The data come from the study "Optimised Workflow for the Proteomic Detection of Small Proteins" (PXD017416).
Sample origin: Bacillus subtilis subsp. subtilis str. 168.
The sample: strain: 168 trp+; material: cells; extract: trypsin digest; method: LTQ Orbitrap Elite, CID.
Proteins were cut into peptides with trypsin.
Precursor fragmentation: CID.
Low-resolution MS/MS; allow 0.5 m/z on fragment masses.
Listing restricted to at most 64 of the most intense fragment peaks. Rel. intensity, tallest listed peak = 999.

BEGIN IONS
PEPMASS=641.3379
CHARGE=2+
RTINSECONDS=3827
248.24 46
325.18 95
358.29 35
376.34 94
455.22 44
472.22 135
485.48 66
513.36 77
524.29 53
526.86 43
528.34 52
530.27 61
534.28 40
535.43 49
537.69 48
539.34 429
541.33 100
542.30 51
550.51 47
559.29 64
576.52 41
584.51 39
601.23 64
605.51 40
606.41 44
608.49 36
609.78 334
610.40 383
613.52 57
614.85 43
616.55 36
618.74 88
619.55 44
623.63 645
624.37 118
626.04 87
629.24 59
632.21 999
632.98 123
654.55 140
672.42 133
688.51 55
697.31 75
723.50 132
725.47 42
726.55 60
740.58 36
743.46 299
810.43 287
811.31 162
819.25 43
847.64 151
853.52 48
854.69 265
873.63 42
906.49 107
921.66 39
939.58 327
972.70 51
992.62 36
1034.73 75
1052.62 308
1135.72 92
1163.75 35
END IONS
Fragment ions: 248.24: y2 | 376.34: y3 | 539.34: y4 | 610.40: y5 | 723.50: y6 | 810.43: y7 | 939.58: y8 | 1052.62: y9 | 526.86: y9++ | 472.22: b4 | 559.29: b5 | 672.42: b6 | 743.46: b7 | 906.49: b8 | 1135.72: b10 | 358.29: y3-H2O | 325.18: b3-H2O | 541.33: b5-H2O | 654.55: b6-H2O | 725.47: b7-H2O | 632.21: precursor-H2O++ | 811.31: y7 M+1
Top candidate: [+57.0215]-ATLESLAYQTK
Conf.: 0.65
Other candidates: other [0.35]
Precursor neutral mass: 1280.661 Da